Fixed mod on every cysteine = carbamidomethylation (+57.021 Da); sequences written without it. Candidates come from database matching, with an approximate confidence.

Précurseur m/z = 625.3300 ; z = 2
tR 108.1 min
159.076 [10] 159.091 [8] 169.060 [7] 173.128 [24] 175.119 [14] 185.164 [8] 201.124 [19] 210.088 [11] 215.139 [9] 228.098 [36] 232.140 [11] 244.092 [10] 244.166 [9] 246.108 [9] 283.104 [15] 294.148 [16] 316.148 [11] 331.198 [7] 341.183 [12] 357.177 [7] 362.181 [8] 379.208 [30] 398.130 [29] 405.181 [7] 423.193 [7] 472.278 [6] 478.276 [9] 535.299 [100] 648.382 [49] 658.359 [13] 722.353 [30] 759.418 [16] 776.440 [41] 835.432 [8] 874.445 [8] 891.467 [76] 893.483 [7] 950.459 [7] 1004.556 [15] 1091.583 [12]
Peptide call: ASSLDQIGVFGR
Estimated confidence: 99%
Modified residues: none
Monoisotopic mass: 1248.6463 Da
Error: -0.6 ppm
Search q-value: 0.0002
Taxon: Aquifex aeolicus
Order taken from the database: A1-S2
Identified fragments: 159.076 [b2] | 173.128 [internal SL-CO] | 175.119 [y1] | 201.124 [internal SL] | 228.098 [b3-H2O] | 232.140 [y2] | 244.092 [internal DQ] | 246.108 [b3] | 316.148 [internal SLD] | 341.183 [b4-H2O] | 357.177 [internal LDQ] | 362.181 [y3-NH3] | 379.208 [y3] | 478.276 [y4] | 535.299 [y5] | 648.382 [y6] | 759.418 [y7-NH3] | 776.440 [y7] | 874.445 [y8-NH3] | 891.467 [y8] | 1004.556 [y9] | 1091.583 [y10]

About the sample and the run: This one is from Aquifex aeolicus. Recorded for this sample: strain: VF5; material: cells; medium: SME mineral medium with thiosulfate under H2/CO2; time: late exponential phase; extract: total protein extract (5% SDS), S-Trap digestion. enzyme=trypsin. Acquired on Q Exactive with HCD.